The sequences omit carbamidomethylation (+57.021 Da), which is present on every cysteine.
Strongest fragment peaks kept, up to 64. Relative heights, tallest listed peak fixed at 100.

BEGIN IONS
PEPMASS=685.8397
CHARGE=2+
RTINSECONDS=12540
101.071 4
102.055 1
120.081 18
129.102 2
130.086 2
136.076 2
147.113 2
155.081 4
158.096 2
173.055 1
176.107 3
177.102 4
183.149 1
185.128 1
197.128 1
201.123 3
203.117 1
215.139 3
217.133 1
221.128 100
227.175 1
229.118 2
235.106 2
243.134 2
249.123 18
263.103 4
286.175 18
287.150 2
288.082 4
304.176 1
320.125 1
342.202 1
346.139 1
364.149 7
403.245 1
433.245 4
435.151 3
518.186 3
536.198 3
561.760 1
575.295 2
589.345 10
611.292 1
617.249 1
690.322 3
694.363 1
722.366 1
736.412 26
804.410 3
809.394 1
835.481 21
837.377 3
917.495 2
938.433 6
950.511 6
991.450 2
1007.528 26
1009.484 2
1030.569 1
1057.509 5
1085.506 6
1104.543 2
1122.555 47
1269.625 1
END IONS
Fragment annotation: {"y3": 286.18, "y4": 433.25, "y5": 589.35, "y6": 736.41, "y7": 835.48, "y8": 950.51, "y9": 1007.53, "y10": 1122.56, "y11": 1269.63, "b2": 249.12, "b3": 364.15, "b5": 536.20, "b8": 938.43, "b9": 1085.51, "y10-18": 1104.54, "b3-18": 346.14, "b5-18": 518.19, "b11-18^2": 611.29, "a2": 221.13, "a9": 1057.51, "int. PG": 155.08, "int. DG": 173.06, "int. FD-28": 235.11, "int. FD": 263.10, "int. DGD": 288.08, "int. FR": 304.18, "int. FDG": 320.13, "int. VFR": 403.25, "int. FDGD": 435.15, "F immonium": 120.08}
Plausible peptides:
1. TFDGDVFRFPGL | confident
Formula: C65H91N15O18
Calculated monoisotopic mass: 1369.6667 Da
Mass error: -1.3 ppm
Bonds covered: 9 of 11
Measured neutral mass: 1369.665 Da
Stretches of unproven order: P10-L12

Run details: Species of origin: Homo sapiens. Sample conditions: material: colorectal tissue, microdissected cells (FFPE); clinical group: normal mucosa. Precursors were fragmented using HCD.